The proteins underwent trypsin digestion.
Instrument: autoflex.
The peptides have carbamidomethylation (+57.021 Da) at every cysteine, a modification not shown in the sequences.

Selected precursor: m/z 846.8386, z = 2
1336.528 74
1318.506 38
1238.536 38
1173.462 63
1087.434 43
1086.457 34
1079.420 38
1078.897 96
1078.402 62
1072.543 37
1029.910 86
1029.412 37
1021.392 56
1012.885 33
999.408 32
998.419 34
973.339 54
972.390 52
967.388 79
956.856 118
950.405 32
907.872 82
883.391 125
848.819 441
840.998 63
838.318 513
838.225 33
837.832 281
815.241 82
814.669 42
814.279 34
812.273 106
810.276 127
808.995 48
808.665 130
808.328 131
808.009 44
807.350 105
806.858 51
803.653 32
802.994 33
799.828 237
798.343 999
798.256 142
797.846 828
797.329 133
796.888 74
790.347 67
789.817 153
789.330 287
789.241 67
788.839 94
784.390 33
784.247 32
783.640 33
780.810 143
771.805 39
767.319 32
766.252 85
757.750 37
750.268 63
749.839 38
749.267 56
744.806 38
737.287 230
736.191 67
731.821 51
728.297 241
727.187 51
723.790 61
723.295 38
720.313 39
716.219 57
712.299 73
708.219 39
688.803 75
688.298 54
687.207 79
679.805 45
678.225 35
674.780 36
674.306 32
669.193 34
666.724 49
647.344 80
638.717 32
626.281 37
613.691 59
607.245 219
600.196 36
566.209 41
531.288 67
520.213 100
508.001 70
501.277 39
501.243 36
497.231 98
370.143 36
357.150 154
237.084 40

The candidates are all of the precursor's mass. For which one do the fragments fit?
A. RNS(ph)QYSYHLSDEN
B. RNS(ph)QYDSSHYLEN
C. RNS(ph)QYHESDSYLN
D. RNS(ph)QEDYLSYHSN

The answer is D, RNS(ph)QEDYLSYHSN.

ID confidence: very strong
Fragment assignments:
y3	357.150
LSYH internal	501.243
y4	520.213
b4	566.209
y5	607.245
b5-NH3	678.225
b11-H3PO4 2+	688.298
b11-H3PO4 2+ 13C	688.803
b6-H3PO4	712.299
b11-H2O 2+	728.297
b12-H3PO4 2+	731.821
b11 2+	737.287
b12-H2O 2+	771.805
b12 2+	780.810
precursor-H3PO4 2+	797.846
precursor-H3PO4 2+ 13C	798.343
b6	810.276
precursor-H2O 2+	837.832
precursor-NH3 2+	838.318
y7	883.391
b7	973.339
y8	998.419
b9	1173.462
b10-H3PO4	1238.536
b10-H2O	1318.506
b10	1336.528